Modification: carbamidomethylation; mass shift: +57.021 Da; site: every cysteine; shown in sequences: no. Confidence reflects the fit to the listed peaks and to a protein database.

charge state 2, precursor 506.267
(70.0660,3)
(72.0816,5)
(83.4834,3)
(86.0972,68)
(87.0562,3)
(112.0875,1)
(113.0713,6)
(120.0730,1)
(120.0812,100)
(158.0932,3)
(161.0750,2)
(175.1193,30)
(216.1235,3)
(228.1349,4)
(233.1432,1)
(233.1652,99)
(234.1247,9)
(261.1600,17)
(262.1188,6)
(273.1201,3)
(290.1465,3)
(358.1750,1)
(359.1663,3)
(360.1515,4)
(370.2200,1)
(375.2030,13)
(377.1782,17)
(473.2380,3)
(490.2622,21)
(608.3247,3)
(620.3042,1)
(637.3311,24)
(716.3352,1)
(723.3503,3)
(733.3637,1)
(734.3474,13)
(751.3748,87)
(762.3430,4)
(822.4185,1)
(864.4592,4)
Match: FINFLSDR (99%)
Molecular formula: C47H70N12O13
Cleavages seen: 7 of 7
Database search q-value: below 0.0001
Protein match: Stretchin-Mlck, isoform R (Strn-Mlck, A1ZA73)
Protein positions: 458-465
Measured neutral mass: 1010.519 Da
Residues the ladder does not order: none
Interpreted peaks: {"120.0812": "Imm-F", "233.1652": "a2+", "751.3748": "y6+", "86.0972": "Imm-L/I", "175.1193": "y1+", "637.3311": "y5+", "490.2622": "y4+", "377.1782": "y3+", "261.1600": "b2+", "734.3474": "y6-NH3+", "375.2030": "b3+", "234.1247": "int(NF-CO)", "262.1188": "int(NF)", "360.1515": "y3-NH3+", "864.4592": "y7+", "228.1349": "int(IN)", "359.1663": "y3-H2O+", "290.1465": "y2+", "273.1201": "y2-NH3+", "158.0932": "y1-NH3+", "87.0562": "Imm-N", "473.2380": "y4-NH3+", "733.3637": "y6-H2O+", "358.1750": "b3-NH3+", "112.0875": "Imm-R-NH3", "620.3042": "y5-NH3+"}

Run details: Organism: Drosophila melanogaster. Sample conditions: material: flight muscle. The peptides result from digestion with trypsin. Instrument: Q Exactive HF (fragmentation by HCD).